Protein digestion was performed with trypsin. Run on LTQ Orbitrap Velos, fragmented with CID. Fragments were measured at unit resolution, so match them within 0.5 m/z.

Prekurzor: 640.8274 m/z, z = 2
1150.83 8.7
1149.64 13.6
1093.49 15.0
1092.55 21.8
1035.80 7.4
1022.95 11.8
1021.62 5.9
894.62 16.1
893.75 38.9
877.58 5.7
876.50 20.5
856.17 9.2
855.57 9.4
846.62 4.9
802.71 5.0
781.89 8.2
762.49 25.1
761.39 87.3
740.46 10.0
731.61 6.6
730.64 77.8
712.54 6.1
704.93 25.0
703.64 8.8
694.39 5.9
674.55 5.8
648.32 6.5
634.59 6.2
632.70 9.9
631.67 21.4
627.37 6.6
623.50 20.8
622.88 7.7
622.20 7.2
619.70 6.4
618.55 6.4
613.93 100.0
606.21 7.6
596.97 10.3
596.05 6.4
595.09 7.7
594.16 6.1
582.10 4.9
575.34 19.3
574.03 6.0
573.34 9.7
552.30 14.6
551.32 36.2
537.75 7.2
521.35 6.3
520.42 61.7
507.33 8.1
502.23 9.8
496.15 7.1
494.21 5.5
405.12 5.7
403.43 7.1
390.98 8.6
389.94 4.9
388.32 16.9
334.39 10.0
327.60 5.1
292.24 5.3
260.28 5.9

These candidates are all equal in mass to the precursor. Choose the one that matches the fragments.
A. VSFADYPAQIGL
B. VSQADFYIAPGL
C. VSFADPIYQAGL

The answer is C.

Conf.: 0.99
Peak labels: y3 (260.28); b3 (334.39); y4 (388.32); b4 (405.12); b5-H2O (502.23); b5 (520.42); b5 13C (521.35); y5 (551.32); y5 13C (552.30); b7-H2O (712.54); b7 (730.64); b7 13C (731.61); y7 (761.39); y7 13C (762.49); y8 (876.50); y8 13C (877.58); b8 (893.75); b8 13C (894.62); b9 (1021.62); b10 (1092.55); b10 13C (1093.49); b11 (1149.64); b11 13C (1150.83)